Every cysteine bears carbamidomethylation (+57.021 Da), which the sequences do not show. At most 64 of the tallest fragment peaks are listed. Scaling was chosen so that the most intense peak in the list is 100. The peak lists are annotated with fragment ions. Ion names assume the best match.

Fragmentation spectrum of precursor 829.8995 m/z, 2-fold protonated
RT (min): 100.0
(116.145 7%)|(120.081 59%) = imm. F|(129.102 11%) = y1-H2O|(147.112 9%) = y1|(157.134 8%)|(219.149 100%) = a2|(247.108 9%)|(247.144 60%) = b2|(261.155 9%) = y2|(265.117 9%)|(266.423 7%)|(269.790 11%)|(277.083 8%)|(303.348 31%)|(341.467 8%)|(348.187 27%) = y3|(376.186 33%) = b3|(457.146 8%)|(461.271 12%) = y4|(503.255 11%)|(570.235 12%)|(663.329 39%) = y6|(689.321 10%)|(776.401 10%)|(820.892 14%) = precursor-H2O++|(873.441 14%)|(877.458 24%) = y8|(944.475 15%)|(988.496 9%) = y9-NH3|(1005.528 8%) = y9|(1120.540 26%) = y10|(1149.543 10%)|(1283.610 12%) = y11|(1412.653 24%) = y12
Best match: FVEYDQTISDLSNK
Confidence in the match: confident
Could also be: nothing close
Elemental formula: C73H111N17O27
Error: +0.6 ppm
Protein match: TPR repeat protein (NAMH_0329, B9L7Z4)
Location: 71-84
Stretches of unproven order: F1-V2, T7-I8, S9-D10

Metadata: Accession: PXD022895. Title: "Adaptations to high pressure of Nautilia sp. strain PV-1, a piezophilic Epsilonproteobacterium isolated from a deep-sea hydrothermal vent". This one is from Nautilia sp. PV-1. The peptides result from digestion with trypsin. Instrument for these spectra: Q Exactive HF.